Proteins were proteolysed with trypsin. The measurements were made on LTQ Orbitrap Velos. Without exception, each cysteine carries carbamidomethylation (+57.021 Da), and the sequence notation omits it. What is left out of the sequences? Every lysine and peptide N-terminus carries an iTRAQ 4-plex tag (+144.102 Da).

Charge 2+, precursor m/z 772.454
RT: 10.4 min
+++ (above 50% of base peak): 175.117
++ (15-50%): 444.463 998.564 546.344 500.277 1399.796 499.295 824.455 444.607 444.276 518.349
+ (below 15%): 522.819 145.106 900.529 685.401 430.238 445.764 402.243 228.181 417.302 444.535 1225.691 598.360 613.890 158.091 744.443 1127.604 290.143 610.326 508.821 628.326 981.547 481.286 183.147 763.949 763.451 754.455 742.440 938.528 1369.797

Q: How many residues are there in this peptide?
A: Peptide length = 9 residues.

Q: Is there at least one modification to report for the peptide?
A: No, none.

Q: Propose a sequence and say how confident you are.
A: KEPEKPIDR 90%

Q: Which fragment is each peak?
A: y1 = 175.117, y7 = 998.564, b2 = 546.344, y4 = 500.277, internal PEK = 499.295, internal PEKPID = 824.455, a2 = 518.349, b5^2 = 522.819, whole tag = 145.106, b8^2 = 685.401, internal EK = 402.243, b1 = 417.302, internal KPID = 598.360, y1-17 = 158.091, y8 = 1127.604, y2 = 290.143, y7-17 = 981.547, internal PEK-18 = 481.286, precursor-18^2+i = 763.949, precursor-18^2 = 763.451, y5-18 = 754.455, b8 = 1369.797

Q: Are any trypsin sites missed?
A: Yes, 1: after K1.

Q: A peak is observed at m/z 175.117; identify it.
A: Identity of m/z 175.117: y1 - the last residue (R), charge 1+.